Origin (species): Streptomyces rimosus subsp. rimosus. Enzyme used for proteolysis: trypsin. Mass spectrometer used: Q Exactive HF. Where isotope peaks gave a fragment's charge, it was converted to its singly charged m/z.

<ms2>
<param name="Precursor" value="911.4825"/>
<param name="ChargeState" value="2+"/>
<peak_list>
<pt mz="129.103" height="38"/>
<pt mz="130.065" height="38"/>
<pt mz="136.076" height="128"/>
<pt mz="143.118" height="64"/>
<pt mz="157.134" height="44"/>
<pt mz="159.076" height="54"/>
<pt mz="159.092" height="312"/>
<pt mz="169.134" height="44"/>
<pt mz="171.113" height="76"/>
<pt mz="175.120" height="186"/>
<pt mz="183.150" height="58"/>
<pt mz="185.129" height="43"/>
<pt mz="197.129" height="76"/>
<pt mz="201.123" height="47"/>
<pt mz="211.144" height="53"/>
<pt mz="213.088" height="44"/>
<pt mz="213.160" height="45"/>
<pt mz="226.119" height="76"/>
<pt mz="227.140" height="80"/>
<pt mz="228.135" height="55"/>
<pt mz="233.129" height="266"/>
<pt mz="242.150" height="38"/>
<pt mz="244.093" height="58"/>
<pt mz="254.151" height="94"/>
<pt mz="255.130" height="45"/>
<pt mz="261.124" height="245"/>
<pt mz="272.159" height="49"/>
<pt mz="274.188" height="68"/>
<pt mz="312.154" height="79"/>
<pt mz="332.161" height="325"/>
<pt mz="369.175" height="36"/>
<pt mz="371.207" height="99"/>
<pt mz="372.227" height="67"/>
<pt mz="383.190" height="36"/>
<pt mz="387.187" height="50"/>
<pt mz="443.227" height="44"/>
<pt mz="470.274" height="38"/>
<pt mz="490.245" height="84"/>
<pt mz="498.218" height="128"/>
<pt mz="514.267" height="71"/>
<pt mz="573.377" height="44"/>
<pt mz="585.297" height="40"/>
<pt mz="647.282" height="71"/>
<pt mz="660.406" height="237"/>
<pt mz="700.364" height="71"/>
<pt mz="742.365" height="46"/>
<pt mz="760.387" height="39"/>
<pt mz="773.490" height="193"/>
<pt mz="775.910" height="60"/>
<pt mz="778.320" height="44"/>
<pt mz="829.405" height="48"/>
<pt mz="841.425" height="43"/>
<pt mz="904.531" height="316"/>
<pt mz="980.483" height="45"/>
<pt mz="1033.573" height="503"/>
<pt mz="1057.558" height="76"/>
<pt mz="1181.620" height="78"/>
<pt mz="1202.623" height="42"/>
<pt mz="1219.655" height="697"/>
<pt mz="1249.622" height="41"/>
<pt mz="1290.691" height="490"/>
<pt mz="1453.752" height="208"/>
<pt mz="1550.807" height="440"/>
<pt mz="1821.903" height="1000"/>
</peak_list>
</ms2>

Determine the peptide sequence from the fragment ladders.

The neutral mass is 1820.950 Da for the 2+ precursor at m/z 911.4825.

With water plus a proton (19.018) as the starting point, the y ladder from the C-terminus reads:
y1 175.120: +156.102 = R
y2 274.188: +99.068 = V
y ion 573.377: +299.189 = an open gap
y ion 660.406: +87.029 = S
y ion 773.490: +113.084 = L/I
y ion 904.531: +131.041 = M
y ion 1033.573: +129.042 = E
y ion 1219.655: +186.082 = W
y ion 1290.691: +71.036 = A
y ion 1453.752: +163.061 = Y
y ion 1550.807: +97.055 = P
What is left from the last y ion to MH+: 271.15 = an open gap

b ladder, read from the N-terminal end, beginning with a proton (1.007):
b2 159.076: +158.069 = a gap that fits A + S, or G + T (order open)
b3 272.159: +113.083 = L/I

Putting the steps together: <158.069>LPYAWEMLS<299.189>VR. This is not a full sequence. L stands for leucine or isoleucine, which have the same mass.

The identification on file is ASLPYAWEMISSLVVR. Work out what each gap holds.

158.069: AS, 158.069 by calculation
299.189: SLV, 299.185 by calculation
Its calculated mass is 1820.949 Da, and the precursor gives 1820.950.

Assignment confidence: near certain
Marked peaks:
1219.655	y10
1033.573	y9
1290.691	y11
1550.807	y13
332.161	int(PYA)
904.531	y8
159.092	immonium W
233.129	int(PY-CO)
261.124	int(PY)
660.406	y6
1453.752	y12
773.490	y7
175.120	y1
136.076	immonium Y
254.151	b3-H2O
514.267	b5-H2O
647.282	int(PYAWE)
274.188	y2
775.910	y13++
183.150	int(LP-CO)
159.076	b2
211.144	int(LP)
272.159	b3
201.123	int(SL)
213.160	int(LV)
573.377	y5
778.320	int(PYAWEM)
1202.623	y10-NH3